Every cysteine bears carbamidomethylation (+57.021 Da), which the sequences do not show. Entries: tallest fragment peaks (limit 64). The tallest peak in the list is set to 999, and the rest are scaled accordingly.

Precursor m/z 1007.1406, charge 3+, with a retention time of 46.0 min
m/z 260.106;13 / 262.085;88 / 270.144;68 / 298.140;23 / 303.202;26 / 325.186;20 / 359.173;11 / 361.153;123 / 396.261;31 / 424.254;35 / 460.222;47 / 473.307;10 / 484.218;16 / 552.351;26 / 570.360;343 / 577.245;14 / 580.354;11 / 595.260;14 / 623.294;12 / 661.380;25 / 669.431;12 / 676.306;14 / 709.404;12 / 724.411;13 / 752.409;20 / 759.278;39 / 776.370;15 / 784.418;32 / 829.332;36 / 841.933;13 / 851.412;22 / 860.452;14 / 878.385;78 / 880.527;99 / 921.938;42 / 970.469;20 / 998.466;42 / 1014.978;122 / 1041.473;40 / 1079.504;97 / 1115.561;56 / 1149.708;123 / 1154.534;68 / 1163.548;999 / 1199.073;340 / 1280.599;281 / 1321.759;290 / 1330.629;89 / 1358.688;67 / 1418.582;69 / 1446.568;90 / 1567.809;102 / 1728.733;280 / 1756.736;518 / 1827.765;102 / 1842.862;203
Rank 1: TCVVYAPAEWCDMDGDRLPGGVPGLGVK
How sure: confident
PTMs: only the fixed ones; Monoisotopic mass: 3018.4038 Da; Precursor error: -1.3 ppm; Share of listed intensity explained: 68%; Backbone bonds with an ion: 17 of 27; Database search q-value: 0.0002; Residues the ladder does not order: T1-C2, P7-A8, M13-D14, G15-D16, R17-L18, P19-G21, G24-L25, G26-K28
Ion assignments:
260.106 internal CV
262.085 b2
298.140 internal PAE
303.202 y3
325.186 internal LPGG
359.173 internal CVV
361.153 b3
424.254 internal PGLGV
460.222 b4
473.307 y5
484.218 internal PAEW
570.360 y6
623.294 b5
661.380 y14++
669.431 y7
676.306 b6-H2O
759.278 internal PAEWCD
784.418 y16++
841.933 y17++
880.527 y10
921.938 y18++
1014.978 y19++
1079.504 y20++
1149.708 y12
1154.534 y22-H2O++
1163.548 y22++
1199.073 y23++
1280.599 y24++
1321.759 y14
1567.809 y16
1842.862 y18

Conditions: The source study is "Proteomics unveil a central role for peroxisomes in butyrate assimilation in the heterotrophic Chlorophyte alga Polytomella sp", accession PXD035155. Source organism: Polytomella sp. SAG 198.80. The study asks which metabolic pathways let the non-photosynthetic green alga Polytomella sp. assimilate butyrate, a volatile fatty acid found in dark fermentation effluents. Cells were grown on acetate or butyrate at 1 gC/L, sampled in exponential phase and compared by label-free quantitative proteomics, with three biological replicates per carbon source. Experimental condition: strain: SAG 198.80; material: cells; medium: HBP medium with butyrate (1 gC/L); time: exponential growth phase. The peptides come from proteins digested with trypsin. Source instrument: Q Exactive HF.